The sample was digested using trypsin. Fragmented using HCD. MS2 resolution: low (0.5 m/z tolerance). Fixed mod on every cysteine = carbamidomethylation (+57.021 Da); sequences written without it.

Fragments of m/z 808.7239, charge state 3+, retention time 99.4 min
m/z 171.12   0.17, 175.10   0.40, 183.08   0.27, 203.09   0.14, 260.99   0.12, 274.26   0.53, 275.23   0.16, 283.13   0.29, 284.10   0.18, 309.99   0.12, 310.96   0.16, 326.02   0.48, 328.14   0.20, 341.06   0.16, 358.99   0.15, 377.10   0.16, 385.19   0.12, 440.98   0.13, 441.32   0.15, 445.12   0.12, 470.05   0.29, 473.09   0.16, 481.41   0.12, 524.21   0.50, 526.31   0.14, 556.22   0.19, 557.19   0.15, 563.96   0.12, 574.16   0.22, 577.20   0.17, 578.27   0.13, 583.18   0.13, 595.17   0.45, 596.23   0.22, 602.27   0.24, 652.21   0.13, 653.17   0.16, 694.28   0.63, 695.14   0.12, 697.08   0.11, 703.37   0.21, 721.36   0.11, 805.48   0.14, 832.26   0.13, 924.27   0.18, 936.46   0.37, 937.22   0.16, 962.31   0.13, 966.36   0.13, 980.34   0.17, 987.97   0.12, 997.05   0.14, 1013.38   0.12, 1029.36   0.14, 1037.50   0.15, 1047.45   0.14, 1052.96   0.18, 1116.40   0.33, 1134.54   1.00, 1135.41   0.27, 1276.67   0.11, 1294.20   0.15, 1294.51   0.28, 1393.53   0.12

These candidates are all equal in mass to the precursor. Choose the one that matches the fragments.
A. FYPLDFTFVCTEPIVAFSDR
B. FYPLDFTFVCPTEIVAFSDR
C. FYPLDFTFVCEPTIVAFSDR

B

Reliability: confident
Peak identities: 1134.54: y10+, 694.28: y6+, 524.21: y4+, 595.17: y5+, 175.10: y1+, 936.46: y8+, 1116.40: b19-H2O++, 283.13: a2+, 1294.51: y11+, 1135.41: y10+ isotope, 596.23: y5+ isotope, 577.20: y5-H2O+, 310.96: b2+, 377.10: y3+, 1037.50: y9+, 1393.53: y12+, 695.14: y6+ isotope, 1013.38: b8-H2O+